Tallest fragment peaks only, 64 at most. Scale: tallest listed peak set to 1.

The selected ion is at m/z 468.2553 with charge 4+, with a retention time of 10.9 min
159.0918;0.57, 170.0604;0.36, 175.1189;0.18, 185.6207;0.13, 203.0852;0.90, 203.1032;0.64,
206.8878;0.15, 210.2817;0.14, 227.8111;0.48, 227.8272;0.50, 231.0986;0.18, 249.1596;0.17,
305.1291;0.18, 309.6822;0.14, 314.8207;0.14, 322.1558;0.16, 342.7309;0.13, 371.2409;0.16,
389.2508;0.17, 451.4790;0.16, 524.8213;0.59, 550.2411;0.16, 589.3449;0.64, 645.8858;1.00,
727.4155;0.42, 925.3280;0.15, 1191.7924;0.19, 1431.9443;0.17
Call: TEWYLEGRVPLHTLR
Est. probability: 99%
Matched intensity: 51% | Protein match: Small ribosomal subunit protein uS3 (rpsC, Q9PLX7) | Neutral mass: 1868.992 Da | Residues the ladder does not order: T1-E2, G7-H12, T13-L14
Peak identities:
- imm W, 159.0918
- y1, 175.1189
- a2, 203.1032
- b2, 231.0986
- y3-H2O, 371.2409
- y3, 389.2508
- y9++, 524.8213
- y10++, 589.3449
- y11++, 645.8858
- y12++, 727.4155

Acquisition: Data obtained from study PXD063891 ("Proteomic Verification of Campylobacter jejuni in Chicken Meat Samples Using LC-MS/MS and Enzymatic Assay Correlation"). organism=Campylobacter jejuni. Colonies lysed in urea or SDS loading buffer with heat, short SDS-PAGE stacking into one band, in-gel trypsin digestion, desalting; nanoLC C18 20-min gradient, Orbitrap Exploris 240 positive mode DDA. Recorded for this sample: material: bacterial colonies isolated from retail chicken meat; medium: selective agar, microaerobic, 37 °C; extract: whole-cell lysate, in-gel trypsin digest. Digestion was done with trypsin. The measurements were made on Orbitrap Exploris 240.